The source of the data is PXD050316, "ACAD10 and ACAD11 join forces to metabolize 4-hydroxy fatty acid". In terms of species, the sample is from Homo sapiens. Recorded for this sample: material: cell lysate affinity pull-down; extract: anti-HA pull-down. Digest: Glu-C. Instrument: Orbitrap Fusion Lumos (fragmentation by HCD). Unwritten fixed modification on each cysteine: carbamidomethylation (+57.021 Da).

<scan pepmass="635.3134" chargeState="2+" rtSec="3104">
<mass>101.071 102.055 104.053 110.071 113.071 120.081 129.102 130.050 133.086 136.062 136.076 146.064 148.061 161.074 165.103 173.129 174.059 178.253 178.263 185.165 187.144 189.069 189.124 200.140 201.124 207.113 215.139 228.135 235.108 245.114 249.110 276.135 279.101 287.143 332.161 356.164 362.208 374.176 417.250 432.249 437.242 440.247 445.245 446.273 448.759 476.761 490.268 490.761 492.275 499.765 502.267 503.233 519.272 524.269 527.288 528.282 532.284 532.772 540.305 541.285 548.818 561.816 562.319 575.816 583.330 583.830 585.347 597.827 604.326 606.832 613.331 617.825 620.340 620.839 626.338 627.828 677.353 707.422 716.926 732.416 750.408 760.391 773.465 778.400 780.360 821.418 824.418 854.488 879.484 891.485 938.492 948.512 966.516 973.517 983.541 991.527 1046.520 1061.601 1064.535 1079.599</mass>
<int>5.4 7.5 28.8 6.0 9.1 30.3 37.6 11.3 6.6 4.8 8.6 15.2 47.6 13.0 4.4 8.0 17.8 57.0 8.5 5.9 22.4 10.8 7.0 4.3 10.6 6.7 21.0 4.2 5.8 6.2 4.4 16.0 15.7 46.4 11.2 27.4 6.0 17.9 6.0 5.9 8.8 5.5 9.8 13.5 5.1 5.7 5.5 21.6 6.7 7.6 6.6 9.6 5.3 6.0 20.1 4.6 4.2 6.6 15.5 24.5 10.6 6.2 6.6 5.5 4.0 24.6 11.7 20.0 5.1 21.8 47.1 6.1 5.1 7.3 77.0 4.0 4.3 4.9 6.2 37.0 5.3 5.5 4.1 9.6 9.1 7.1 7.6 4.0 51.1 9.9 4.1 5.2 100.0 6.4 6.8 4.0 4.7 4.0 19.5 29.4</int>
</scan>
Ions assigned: {"y1": 148.06, "imm F": 120.08, "imm M": 104.05, "a2": 187.14, "b2": 215.14, "y2": 279.10, "y1-H2O": 130.05, "y7": 780.36, "imm E": 102.06, "b7": 821.42, "b9-H2O": 973.52, "b3": 362.21, "b4": 490.27, "imm Q": 101.07, "b9": 991.53}
Candidates:
* TLFQPSFIGME (99%)
Mods: none | Formula: C59H88N12O17S | Mass error: +0.9 ppm | Cleavages seen: 6 of 10 | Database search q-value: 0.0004 | Measured neutral mass: 1268.612 Da